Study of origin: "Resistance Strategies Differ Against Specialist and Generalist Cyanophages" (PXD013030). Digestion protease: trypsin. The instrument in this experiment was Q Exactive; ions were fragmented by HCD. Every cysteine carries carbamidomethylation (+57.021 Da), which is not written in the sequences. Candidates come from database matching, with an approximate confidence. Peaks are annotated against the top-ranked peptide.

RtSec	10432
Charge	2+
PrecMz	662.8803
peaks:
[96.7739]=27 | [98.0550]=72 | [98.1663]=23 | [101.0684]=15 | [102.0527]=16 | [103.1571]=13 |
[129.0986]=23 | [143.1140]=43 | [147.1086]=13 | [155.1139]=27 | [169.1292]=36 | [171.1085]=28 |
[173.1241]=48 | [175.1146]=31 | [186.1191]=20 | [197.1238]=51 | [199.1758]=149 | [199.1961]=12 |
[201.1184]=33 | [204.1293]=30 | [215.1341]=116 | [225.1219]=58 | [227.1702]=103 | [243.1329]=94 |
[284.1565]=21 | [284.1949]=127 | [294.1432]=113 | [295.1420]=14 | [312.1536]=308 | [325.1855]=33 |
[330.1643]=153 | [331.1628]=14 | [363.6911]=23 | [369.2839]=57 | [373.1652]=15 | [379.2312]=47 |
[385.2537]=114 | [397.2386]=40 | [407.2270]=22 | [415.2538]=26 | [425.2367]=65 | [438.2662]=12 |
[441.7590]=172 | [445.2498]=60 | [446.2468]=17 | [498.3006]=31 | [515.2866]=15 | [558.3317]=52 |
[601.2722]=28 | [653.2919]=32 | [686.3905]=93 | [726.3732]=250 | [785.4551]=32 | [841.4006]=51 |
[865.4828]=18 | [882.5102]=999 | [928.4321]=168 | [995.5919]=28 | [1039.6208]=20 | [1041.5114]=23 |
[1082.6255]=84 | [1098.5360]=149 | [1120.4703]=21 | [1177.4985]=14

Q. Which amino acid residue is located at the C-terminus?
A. R (arginine).

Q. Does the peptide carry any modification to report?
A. Negative.

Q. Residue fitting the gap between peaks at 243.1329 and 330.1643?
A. The two peaks differ by 87.0314; this matches serine (S), residue mass 87.0320.

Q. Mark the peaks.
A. 445.25 y5; 558.33 y6; 686.39 y7; 785.46 y8; 882.51 y9; 441.76 y9(2+); 995.59 y10; 498.30 y10(2+); 1082.63 y11; 243.13 b2; 330.16 b3; 865.48 y9-NH3; 225.12 b2-H2O; 312.15 b3-H2O; 425.24 b4-H2O; 102.05 a1; 325.19 internal-PVQ; 438.27 internal-IPVQ

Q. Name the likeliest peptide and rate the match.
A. ELSIPVQLGGGVR - confident, 99%

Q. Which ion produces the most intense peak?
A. The peak at m/z 882.5102 belongs to y9, i.e. the last 9 residues (PVQLGGGVR), charge 1+.